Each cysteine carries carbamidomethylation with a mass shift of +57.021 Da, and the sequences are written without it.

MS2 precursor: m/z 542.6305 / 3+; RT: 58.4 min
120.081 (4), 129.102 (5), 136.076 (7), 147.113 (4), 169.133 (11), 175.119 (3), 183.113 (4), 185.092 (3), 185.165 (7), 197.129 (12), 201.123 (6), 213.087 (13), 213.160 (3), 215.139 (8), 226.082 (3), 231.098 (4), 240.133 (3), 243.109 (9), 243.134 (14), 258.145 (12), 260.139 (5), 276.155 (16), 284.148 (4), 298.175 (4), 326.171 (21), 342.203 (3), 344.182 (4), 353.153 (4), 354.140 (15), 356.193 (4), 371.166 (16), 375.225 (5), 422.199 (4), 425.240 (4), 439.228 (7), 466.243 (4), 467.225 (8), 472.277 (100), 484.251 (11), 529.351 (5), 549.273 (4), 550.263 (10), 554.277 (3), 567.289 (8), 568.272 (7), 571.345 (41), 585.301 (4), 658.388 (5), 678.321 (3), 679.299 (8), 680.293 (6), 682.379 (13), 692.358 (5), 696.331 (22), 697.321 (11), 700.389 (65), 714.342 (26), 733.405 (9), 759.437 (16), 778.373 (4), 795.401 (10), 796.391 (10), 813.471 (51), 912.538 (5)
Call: QNQITEVIEVPVEK (very strong)
Modifications: none | Elemental formula: C71H120N18O25 | Precursor mass error: +1.5 ppm | Share of listed intensity explained: 82% | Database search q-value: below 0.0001 | Protein's organism: Sordaria macrospora
Marked peaks: 129.102 [y1-18], 147.113 [y1], 169.133 [VP-28 internal], 185.165 [VI-28 internal], 197.129 [VP internal], 213.087 [TE-18 internal], 213.160 [VI internal], 215.139 [IT internal], 226.082 [b2-17], 231.098 [TE internal], 243.109 [b2], 243.134 [IE internal], 258.145 [y2-18], 276.155 [y2], 326.171 [EVP internal], 342.203 [EVI internal], 344.182 [ITE internal], 353.153 [b3-18], 354.140 [b3-17], 356.193 [NQI internal], 371.166 [b3], 375.225 [y3], 425.240 [EVPV internal], 466.243 [b4-18], 467.225 [b4-17], 472.277 [y4], 484.251 [b4], 567.289 [b5-18], 568.272 [b5-17], 571.345 [y5], 585.301 [b5], 682.379 [y6-18], 696.331 [b6-18], 697.321 [b6-17], 700.389 [y6], 714.342 [b6], 795.401 [b7-18], 796.391 [b7-17], 813.471 [y7], 912.538 [y8]

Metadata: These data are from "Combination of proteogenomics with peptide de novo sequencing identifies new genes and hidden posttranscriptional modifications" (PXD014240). The sample originates from Sordaria macrospora. Experimental condition: strain: R19027 (wild type); genotype: wild type; genome: PRJNA391581; material: mycelium; time: 7 days; medium: BMM liquid medium; method: trypsin digestion, pH 8. Digestion enzyme: trypsin.